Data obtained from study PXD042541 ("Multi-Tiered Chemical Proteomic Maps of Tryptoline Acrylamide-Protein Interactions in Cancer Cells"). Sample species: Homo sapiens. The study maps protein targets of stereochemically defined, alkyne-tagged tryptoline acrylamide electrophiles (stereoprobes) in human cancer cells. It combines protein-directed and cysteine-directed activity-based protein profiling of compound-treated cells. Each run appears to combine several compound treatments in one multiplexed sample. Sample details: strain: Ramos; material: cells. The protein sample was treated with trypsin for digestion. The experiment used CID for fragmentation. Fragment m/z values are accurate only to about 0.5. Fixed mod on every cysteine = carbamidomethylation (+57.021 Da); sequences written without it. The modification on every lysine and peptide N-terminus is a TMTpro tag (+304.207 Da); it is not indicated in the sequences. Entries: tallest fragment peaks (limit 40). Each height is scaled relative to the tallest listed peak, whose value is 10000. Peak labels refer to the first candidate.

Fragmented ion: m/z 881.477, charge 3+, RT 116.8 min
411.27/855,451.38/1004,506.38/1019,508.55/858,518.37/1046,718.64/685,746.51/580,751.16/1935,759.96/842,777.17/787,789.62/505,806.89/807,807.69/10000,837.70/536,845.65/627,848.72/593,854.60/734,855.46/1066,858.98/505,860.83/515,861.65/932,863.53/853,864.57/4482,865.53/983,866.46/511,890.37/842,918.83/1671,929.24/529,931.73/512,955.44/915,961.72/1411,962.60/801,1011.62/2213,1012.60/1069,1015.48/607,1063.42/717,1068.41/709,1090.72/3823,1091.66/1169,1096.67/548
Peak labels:
451.38  y1
506.38  y7 2+
508.55  y2
518.37  b2
751.16  b11-H2O 2+
759.96  b11 2+
777.17  y12 2+
789.62  y5-H2O
807.69  y5 or b12-H2O 2+
864.57  y6
865.53  y6 iso1
890.37  b13 2+
918.83  b14 2+
961.72  b6
962.60  b6 iso1
1011.62  y7
1012.60  y7 iso1
1063.42  y17 2+
1068.41  b17 2+
1090.72  b7
1091.66  b7 iso1
1096.67  b18 2+
Best candidate: NVPQFAEPTETLFGPDSGK
Conf.: confident
Formula: C107[13C]14H186N24[15N]4O37; Calculated mass: 2641.3885 Da; Bond coverage: 9 of 18; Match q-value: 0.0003; Protein match: Gametogenetin-binding protein 2 (GGNBP2, Q9H3C7); Location: 603-621; Taxon: Homo sapiens; Precursor neutral mass: 2641.409 Da; Order taken from the database: N1-V2, P3-A6, P8-T11, P15-S17